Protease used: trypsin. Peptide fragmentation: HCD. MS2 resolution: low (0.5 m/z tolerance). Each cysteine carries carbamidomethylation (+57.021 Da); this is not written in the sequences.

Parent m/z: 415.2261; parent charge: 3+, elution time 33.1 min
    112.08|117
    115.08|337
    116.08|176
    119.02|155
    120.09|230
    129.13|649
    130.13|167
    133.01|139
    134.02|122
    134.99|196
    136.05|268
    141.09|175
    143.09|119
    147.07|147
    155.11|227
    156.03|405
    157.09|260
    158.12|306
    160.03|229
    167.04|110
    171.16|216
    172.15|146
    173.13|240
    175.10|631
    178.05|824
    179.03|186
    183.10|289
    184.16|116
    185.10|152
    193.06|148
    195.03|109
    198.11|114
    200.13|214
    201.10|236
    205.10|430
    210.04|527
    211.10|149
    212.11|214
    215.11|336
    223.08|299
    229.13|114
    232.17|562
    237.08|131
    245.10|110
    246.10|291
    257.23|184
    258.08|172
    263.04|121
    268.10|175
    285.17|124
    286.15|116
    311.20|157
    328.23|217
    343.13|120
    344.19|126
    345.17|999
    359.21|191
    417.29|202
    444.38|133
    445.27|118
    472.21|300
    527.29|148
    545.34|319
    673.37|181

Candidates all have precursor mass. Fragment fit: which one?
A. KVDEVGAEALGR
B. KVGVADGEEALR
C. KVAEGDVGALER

A, namely KVDEVGAEALGR. b and y ions with a match: 13 for A, 8 for B and 6 for C.

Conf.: confident
Fragment matches:
- b2++, 115.08
- y1-NH3, 158.12
- y1, 175.10
- a2, 200.13
- y2-NH3, 215.11
- y2, 232.17
- y3-NH3 or y7-H2O++, 328.23
- b3, 343.13
- y3, 345.17
- b4, 472.21
- y5-H2O, 527.29
- y5, 545.34
- y7, 673.37